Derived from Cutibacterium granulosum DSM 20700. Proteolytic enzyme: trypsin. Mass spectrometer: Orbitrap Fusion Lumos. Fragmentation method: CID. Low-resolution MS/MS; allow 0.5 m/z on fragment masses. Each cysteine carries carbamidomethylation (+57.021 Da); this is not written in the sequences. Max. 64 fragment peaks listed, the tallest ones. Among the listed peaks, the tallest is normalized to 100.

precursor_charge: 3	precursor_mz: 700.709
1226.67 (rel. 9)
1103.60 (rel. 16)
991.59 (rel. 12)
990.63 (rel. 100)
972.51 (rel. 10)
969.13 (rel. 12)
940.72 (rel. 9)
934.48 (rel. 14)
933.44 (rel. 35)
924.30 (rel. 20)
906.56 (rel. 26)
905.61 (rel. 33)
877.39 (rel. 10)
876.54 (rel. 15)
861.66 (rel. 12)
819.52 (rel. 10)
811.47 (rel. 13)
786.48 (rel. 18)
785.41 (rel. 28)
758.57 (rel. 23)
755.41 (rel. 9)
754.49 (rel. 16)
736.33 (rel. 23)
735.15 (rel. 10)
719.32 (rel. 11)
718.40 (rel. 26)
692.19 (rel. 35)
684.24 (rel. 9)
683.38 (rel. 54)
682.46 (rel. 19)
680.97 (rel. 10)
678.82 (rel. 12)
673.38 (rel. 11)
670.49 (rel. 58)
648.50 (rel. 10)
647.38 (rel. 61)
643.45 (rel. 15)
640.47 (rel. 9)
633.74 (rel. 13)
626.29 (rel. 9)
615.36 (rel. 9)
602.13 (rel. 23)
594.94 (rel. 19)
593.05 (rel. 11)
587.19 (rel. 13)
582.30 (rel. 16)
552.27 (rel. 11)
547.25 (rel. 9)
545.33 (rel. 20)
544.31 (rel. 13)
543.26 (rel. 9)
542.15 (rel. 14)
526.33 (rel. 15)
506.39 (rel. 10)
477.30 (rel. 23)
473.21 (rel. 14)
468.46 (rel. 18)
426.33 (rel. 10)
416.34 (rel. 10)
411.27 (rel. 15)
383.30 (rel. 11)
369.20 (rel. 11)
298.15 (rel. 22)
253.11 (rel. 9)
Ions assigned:
- b6, 670.49
- y7, 905.61
- b7, 785.41
- y6, 758.57
- y9^2, 545.33
- b7 M+1, 786.48
- y4-H2O, 526.33
- y5, 643.45
- b10^2, 542.15
- y4, 544.31
- b9^2, 506.39
- y3, 416.34
- y17^2, 972.51
Top candidate: REGVEVDPEAIFDVQIKR, almost certain, 99%
Modified residues: none
Molecular formula: C92H150N26O30
Bonds covered: 10 of 17
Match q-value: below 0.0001
Measured neutral mass: 2099.105 Da